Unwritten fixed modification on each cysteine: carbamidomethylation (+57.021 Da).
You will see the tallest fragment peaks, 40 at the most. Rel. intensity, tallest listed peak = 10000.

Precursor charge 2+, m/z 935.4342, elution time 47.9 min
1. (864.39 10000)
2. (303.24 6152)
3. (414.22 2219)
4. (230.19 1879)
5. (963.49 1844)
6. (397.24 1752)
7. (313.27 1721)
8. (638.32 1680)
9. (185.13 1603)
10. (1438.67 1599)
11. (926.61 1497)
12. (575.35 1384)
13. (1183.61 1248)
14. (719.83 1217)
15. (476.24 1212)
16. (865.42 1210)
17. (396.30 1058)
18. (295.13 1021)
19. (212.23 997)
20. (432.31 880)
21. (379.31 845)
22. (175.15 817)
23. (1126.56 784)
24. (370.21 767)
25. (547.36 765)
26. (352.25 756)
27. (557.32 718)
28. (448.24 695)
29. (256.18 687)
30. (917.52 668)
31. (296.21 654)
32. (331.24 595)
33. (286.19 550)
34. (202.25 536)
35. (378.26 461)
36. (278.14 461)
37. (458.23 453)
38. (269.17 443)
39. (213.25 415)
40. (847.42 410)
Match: QTTTPGTGYVPEGYDQR
Reliability: 98%
Lower-ranked matches: none found
PTMs: none
Calculated mass: 1868.8541 Da
Explained intensity: 69%
Bonds covered: 9 of 16
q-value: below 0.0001
Neutral mass: 1868.854 Da
Order taken from the database: Q1-T2, P5-T7, P11-E12, G13-Q16
Peak assignments:
1. (864.39 10000) [y7]
2. (303.24 6152) [y2 or a3]
3. (414.22 2219) [b4-H2O]
4. (230.19 1879) [b2]
5. (963.49 1844) [y8]
6. (397.24 1752) [none]
7. (313.27 1721) [b3-H2O]
8. (638.32 1680) [y5]
9. (185.13 1603) [none]
10. (1438.67 1599) [y13]
11. (926.61 1497) [precursor-H2O++]
12. (575.35 1384) [none]
13. (1183.61 1248) [y10]
14. (719.83 1217) [y13++]
15. (476.24 1212) [none]
16. (865.42 1210) [y7 13C]
17. (396.30 1058) [none]
18. (295.13 1021) [none]
19. (212.23 997) [b2-H2O]
20. (432.31 880) [b4]
21. (379.31 845) [none]
22. (175.15 817) [y1]
23. (1126.56 784) [y9]
24. (370.21 767) [none]
25. (547.36 765) [none]
26. (352.25 756) [none]
27. (557.32 718) [none]
28. (448.24 695) [none]
29. (256.18 687) [none]
30. (917.52 668) [none]
31. (296.21 654) [none]
32. (331.24 595) [b3]
33. (286.19 550) [y2-NH3]
34. (202.25 536) [a2]
35. (378.26 461) [none]
36. (278.14 461) [none]
37. (458.23 453) [none]
38. (269.17 443) [none]
39. (213.25 415) [none]
40. (847.42 410) [y7-NH3]

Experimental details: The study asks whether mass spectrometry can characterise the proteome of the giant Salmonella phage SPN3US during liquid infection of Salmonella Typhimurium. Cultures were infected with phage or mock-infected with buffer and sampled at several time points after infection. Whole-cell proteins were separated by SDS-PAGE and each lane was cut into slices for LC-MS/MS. Sample conditions: organism: Salmonella enterica serovar Typhimurium; material: cells; medium: M9CA medium with glucose. The proteins were cleaved with trypsin. The spectra were recorded on Orbitrap Fusion Lumos. Fragment tolerance: 0.5 m/z.